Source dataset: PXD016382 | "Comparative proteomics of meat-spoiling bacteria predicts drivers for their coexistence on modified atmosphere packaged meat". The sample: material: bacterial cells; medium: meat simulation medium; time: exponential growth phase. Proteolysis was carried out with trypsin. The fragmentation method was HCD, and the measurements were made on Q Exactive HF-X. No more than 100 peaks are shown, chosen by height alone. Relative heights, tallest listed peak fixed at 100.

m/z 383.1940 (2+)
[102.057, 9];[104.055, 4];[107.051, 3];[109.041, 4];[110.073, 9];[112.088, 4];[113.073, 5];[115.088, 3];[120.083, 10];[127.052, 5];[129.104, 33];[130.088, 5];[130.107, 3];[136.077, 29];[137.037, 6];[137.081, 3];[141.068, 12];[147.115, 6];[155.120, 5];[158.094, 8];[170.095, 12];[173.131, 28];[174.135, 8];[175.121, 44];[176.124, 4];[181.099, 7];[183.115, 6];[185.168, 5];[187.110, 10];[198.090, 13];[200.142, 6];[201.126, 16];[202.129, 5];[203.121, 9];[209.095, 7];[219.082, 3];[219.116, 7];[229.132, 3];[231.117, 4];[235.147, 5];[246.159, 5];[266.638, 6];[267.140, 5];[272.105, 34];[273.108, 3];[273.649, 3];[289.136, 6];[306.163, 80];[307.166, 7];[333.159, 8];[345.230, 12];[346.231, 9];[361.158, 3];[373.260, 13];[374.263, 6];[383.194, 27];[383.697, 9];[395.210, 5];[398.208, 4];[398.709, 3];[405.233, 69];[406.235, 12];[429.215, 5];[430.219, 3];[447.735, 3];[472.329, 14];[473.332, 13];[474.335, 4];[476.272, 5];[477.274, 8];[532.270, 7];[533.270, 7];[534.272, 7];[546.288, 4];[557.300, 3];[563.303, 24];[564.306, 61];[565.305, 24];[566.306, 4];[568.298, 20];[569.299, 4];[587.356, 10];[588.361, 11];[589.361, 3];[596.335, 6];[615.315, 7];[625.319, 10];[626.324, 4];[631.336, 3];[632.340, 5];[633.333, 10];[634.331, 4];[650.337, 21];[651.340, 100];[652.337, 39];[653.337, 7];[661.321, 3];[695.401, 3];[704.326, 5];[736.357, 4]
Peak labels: 104.055 is immonium M; 112.088 is immonium R-NH3; 113.073 is a2; 136.077 is immonium Y; 137.081 is immonium Y iso1; 141.068 is b2; 158.094 is y1-NH3; 170.095 is a3; 175.121 is y1; 176.124 is y1 iso1; 198.090 is b3; 289.136 is y2-NH3; 306.163 is y2; 307.166 is y2 iso1; 333.159 is a4; 361.158 is b4; 383.194 is precursor²⁺; 383.697 is precursor²⁺ iso1; 405.233 is y3; 406.235 is y3 iso1; 568.298 is y4; 569.299 is y4 iso1; 625.319 is y5; 626.324 is y5 iso1
Ranking:
1. GT[-18.0106]GYVMR (confidence 90%)
Chemical formula: C33H52N10O9S | Calculated mass: 764.3639 Da | Mass error: +12.4 ppm | Bonds covered: 5 of 6 | Order not fixed by the main ion series: G1-T2